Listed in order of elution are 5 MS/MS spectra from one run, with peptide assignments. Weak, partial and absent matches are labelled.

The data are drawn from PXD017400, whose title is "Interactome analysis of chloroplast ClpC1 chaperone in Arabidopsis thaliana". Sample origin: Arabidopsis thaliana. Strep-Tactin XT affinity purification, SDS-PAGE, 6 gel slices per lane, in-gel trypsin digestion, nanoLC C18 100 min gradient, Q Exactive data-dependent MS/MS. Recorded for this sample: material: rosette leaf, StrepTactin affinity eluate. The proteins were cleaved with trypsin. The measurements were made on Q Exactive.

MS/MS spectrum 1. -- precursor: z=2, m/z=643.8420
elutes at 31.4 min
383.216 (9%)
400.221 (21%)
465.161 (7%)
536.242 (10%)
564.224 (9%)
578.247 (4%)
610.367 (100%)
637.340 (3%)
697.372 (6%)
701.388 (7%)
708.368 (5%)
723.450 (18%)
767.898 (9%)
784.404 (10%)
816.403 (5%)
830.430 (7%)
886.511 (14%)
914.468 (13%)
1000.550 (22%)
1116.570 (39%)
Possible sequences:
1. AVDDYIPIPQR | 0.90
Chemical formula: C58H91N15O18; Theoretical neutral mass: 1285.6667 Da; Precursor error: +2.2 ppm; Cleavages seen: 4 of 10
Ions assigned: 564.224 [b5], 610.367 [y5], 723.450 [y6], 886.511 [y7], 1116.570 [y9]

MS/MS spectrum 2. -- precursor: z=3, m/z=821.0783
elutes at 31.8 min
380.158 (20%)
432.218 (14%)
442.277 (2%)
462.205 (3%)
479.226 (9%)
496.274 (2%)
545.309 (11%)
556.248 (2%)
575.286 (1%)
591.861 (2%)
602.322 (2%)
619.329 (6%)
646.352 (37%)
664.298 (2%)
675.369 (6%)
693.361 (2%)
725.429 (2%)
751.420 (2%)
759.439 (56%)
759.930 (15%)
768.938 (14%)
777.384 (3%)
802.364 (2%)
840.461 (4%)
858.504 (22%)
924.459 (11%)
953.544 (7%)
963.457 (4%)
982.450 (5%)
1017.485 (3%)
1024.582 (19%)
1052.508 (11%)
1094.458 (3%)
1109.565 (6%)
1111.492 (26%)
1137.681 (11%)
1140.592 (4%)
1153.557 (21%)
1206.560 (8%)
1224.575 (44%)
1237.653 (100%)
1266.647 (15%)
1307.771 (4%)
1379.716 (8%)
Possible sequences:
1. SSSSVEKNYELPD[Dehydrated]GQVITIGAER | 0.40
2. other | 0.60
Ions assigned: 380.158 [int. PD[Dehydrated]GQ], 432.218 [y4], 479.226 [int. PD[Dehydrated]GQV], 545.309 [y5], 556.248 [b10(2+)], 619.329 [y12(2+)], 646.352 [y6], 759.439 [y7], 802.364 [b15(2+)], 858.504 [y8], 982.450 [b9], 1094.458 [b10-NH3], 1111.492 [b10], 1140.592 [y11], 1206.560 [b11-H2O], 1224.575 [b11], 1237.653 [y12]

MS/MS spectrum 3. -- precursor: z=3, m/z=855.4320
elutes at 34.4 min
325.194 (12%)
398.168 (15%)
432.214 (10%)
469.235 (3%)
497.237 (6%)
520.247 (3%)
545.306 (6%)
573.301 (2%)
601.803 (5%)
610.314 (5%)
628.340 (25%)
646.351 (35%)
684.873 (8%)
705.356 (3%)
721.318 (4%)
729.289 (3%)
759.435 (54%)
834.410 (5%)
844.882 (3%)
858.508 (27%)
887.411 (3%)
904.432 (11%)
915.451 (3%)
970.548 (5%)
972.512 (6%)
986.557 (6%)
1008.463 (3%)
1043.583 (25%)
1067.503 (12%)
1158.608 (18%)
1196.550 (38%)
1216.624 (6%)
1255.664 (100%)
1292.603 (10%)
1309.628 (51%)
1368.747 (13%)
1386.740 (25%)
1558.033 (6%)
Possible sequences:
1. TSSSIEK[Carbamidomethyl]NYELPDGQVITIGAER | 0.30
2. [Carbamidomethyl]-TSSSIEKNYELPDGQVITIGAER | 0.25
3. TSSSIE[Carbamidomethyl]KNYELPDGQVITIGAER | 0.10
4. other | 0.35
Same sequence; the site is what is uncertain.
Ions assigned for the leading candidate: 398.168 [int. PDGQ], 432.214 [y4], 497.237 [int. PDGQV], 545.306 [y5], 628.340 [y12(2+)], 646.351 [y6], 684.873 [y13(2+)], 759.435 [y7], 844.882 [b15-H2O(2+)], 858.508 [y8], 887.411 [b8-NH3], 904.432 [b8], 986.557 [y9], 1043.583 [y10], 1067.503 [b9], 1158.608 [y11], 1196.550 [b10], 1255.664 [y12], 1292.603 [b11-NH3], 1309.628 [b11], 1368.747 [y13]

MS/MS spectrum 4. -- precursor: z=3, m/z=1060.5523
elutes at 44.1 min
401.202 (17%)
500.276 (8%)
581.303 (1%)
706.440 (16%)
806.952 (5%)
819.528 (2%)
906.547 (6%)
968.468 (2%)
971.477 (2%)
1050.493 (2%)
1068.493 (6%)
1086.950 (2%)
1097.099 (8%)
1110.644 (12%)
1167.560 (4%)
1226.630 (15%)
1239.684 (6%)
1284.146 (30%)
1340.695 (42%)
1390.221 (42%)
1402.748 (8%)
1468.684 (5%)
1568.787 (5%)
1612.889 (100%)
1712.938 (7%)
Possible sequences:
1. [Formyl]-TTGIVLDSGDGVSHTVPIYEGFSLPHAILR | 0.20
2. T[Formyl]TGIVLDSGDGVSHTVPIYEGFSLPHAILR | 0.10
3. TT[Formyl]GIVLDSGDGVSHTVPIYEGFSLPHAILR | 0.10
4. other | 0.60
Same sequence; the site is what is uncertain.
Ions assigned for the leading candidate: 401.202 [b4], 500.276 [b5], 706.440 [y6], 806.952 [y14(2+)], 819.528 [y7], 906.547 [y8], 1097.099 [y20(2+)], 1110.644 [y10], 1226.630 [y23(2+)], 1239.684 [y11], 1284.146 [y24(2+)], 1340.695 [y25(2+)], 1390.221 [y26(2+)], 1402.748 [y12], 1468.684 [b15], 1612.889 [y14]

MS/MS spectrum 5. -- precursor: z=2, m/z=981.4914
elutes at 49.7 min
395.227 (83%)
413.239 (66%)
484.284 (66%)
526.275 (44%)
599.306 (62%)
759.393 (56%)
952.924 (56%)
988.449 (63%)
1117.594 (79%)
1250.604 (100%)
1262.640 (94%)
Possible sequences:
1. [Formyl]-LASLADLYVNDAFGTAHR | 0.40
2. other | 0.60
Ions assigned: 395.227 [b4-H2O], 413.239 [b4], 484.284 [b5], 599.306 [b6], 759.393 [y7], 988.449 [y9], 1250.604 [y11]